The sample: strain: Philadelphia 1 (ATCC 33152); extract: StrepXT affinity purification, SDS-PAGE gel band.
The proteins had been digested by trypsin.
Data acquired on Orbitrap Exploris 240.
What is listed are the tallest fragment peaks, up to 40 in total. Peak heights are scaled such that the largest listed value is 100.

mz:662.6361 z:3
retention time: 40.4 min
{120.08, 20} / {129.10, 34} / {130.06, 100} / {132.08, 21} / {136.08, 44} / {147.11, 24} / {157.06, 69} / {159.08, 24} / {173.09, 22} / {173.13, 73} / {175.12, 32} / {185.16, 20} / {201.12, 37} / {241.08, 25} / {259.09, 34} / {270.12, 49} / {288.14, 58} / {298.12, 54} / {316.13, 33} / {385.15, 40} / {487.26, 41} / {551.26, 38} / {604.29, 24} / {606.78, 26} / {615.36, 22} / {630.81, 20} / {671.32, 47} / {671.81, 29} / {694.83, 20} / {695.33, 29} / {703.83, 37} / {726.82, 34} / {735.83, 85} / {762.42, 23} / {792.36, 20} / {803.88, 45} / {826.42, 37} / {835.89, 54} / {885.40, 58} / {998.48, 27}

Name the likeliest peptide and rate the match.
EWSLEEEEQFKTQM[Oxidation]R
Chance of being right: 0.99
Other contenders: none

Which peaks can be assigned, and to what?
120.08 [immonium F], 175.12 [y1], 288.14 [a2], 298.12 [b2-H2O], 316.13 [b2], 385.15 [b3-H2O], 551.26 [y4], 606.78 [y9^2], 615.36 [y5-CH4SO], 671.32 [y10^2], 703.83 [y11-CH4SO^2], 726.82 [y11-H2O^2], 735.83 [y11^2], 762.42 [y6-CH4SO], 792.36 [y12^2], 803.88 [y13-CH4SO^2], 826.42 [y6], 835.89 [y13^2]